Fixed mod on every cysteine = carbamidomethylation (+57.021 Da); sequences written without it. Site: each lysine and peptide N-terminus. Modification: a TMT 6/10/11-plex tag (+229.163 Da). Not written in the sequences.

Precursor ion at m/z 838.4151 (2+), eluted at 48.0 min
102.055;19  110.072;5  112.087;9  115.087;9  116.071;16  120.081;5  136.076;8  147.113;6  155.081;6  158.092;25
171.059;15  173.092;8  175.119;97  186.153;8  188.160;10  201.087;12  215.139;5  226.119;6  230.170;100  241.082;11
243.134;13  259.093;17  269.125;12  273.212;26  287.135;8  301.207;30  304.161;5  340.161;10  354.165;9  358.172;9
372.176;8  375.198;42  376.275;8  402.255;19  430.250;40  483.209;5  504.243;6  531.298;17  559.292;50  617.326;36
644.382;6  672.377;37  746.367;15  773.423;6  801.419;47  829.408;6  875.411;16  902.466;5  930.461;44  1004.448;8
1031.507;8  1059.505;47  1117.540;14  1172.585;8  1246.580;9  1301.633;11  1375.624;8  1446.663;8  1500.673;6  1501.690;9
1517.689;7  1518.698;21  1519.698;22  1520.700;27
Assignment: AEELEEELEAER
Certainty: very strong
Could also be: none
Modifications: only the fixed ones
Elemental formula: C67[13C]4H115N16[15N]O29
Mass error: +0.3 ppm
Matched intensity: 80%
Backbone bonds with an ion: 11 of 11
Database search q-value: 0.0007
From protein: Myosin-7B (Myh7b, A2AQP0)
Protein positions: 1122-1133
Neutral mass: 1674.816 Da
Order taken from the database: none
Fragment assignments: imm E at 102.055, imm R-NH3 at 112.087, y(1)-NH3 at 158.092, internal EA-CO at 173.092, y(1) at 175.119, internal EA at 201.087, internal EL-CO at 215.139, intact tag at 230.170, internal EE-H2O at 241.082, internal EL at 243.134, internal EE at 259.093, a(1) at 273.212, y(2)-NH3 at 287.135, b(1) at 301.207, y(2) at 304.161, internal EEL-H2O at 354.165, y(3)-NH3 at 358.172, internal EEL at 372.176, y(3) at 375.198, a(2) at 402.255, b(2) at 430.250, y(4) at 504.243, a(3) at 531.298, b(3) at 559.292, y(5) at 617.326, a(4) at 644.382, b(4) at 672.377, y(6) at 746.367, a(5) at 773.423, b(5) at 801.419, parent-H2O^2 at 829.408, y(7) at 875.411, a(6) at 902.466, b(6) at 930.461, y(8) at 1004.448, a(7) at 1031.507, b(7) at 1059.505, y(9) at 1117.540, b(8) at 1172.585, y(10) at 1246.580, b(9) at 1301.633, y(11) at 1375.624

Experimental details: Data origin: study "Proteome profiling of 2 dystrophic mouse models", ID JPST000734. Sample origin: Mus musculus. The sample: strain: C57BL/6 background; material: tibialis anterior muscle; health: mixed: healthy and Duchenne muscular dystrophy models; multiplexed genotypes: wild type, mdx, mdx52 (3 mice each); fraction: IEF fraction 07. The proteins were cleaved with trypsin. How were the spectra acquired? On Q Exactive, using HCD.